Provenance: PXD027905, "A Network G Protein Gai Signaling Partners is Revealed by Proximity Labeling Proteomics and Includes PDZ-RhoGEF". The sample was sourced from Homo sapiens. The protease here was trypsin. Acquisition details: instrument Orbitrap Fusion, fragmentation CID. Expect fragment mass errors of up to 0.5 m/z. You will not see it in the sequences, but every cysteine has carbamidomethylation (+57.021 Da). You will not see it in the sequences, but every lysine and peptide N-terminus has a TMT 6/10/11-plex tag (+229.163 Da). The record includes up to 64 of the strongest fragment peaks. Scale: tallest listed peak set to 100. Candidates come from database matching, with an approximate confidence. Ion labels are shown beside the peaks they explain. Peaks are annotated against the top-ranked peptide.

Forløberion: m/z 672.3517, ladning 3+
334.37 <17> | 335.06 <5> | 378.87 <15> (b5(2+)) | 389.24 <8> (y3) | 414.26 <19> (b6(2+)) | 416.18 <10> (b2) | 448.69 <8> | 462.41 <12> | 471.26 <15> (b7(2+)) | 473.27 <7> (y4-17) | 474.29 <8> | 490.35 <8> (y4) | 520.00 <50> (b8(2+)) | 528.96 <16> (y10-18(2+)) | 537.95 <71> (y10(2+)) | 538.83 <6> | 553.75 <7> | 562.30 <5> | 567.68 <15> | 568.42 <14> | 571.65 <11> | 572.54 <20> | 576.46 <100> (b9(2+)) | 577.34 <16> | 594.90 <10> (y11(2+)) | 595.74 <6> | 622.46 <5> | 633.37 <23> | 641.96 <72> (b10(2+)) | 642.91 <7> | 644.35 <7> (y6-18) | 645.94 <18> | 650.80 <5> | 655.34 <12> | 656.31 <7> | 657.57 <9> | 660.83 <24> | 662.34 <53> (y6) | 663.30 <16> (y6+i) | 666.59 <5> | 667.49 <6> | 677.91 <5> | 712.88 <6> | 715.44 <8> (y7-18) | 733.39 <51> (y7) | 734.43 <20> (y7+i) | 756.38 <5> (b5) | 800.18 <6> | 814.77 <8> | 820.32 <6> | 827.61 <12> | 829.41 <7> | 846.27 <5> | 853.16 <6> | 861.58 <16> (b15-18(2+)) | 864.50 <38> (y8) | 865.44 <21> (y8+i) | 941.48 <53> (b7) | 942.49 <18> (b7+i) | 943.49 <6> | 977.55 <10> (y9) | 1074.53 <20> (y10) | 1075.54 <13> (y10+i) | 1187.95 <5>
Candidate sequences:
  VSPQDANPLMAN(deam)GTLTR - fairly high
Modified residues: deamidation on N12 | Elemental formula: C82[13C]4H144N23[15N]O29S | Error: -1.2 ppm | Share of listed intensity explained: 69% | Bonds covered: 10 of 16 | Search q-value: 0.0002 | Neutral mass: 2014.033 Da